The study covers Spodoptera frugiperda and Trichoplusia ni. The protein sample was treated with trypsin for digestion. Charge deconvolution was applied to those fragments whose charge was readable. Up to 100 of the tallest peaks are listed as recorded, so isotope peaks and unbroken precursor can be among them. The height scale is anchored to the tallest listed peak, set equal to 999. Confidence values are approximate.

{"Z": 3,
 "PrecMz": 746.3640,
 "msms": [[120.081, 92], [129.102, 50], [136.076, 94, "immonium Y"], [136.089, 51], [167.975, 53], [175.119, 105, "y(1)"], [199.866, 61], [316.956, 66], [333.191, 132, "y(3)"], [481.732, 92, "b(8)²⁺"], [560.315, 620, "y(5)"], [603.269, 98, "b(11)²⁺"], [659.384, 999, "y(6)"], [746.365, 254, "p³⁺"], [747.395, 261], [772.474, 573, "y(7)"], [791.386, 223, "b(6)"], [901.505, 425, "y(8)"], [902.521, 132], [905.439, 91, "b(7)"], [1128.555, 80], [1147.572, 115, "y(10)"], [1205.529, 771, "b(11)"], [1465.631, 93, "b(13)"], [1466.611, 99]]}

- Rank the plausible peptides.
  LRGWYDNGGADMEIVNISAR (0.99)

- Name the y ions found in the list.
  y1, y3, y5, y6, y7, y8 and y10.

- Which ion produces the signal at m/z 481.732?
  You are looking at b(8)²⁺ at m/z 481.732, which corresponds to the first 8 residues (LRGWYDNG), charge 2+.

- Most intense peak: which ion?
  m/z 659.384, ion y(6), the last 6 residues (VNISAR), charge 1+.

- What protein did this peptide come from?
  Replication protein A subunit (SFRICE_006183, A0A2H1WY01, Spodoptera frugiperda), residues 396 to 415 (not unique: other genes encoding it, 1).